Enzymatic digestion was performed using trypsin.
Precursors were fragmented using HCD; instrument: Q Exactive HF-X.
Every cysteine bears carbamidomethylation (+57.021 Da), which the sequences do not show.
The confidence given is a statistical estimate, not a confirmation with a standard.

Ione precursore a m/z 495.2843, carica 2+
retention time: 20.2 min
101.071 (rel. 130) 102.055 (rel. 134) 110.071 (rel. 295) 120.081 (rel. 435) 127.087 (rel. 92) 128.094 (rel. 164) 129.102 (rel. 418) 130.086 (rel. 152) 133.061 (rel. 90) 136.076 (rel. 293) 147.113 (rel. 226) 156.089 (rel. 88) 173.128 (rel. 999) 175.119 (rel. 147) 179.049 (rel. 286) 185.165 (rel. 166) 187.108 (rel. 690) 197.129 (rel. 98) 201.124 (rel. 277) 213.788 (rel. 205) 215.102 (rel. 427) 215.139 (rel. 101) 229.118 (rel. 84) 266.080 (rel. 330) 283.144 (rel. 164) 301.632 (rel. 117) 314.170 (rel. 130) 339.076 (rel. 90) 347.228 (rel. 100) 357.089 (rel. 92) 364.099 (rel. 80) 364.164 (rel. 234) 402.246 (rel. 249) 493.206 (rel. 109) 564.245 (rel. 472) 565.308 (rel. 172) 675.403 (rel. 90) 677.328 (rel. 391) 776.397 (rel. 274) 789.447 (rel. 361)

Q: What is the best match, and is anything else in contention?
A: TVNSLQSLK
Probability: 99%

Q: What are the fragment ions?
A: y1 147.113, y3 347.228, y6 675.403, y7 789.447, b2 201.124, y1-H2O 129.102, y1-NH3 130.086, a2 173.128, imm Q 101.071
Likely also present: DVVIAECGK (2+), giving b2 215.102, b3 314.170, y3 364.164, y4 493.206, y5 564.245, y6 677.328, y7 776.397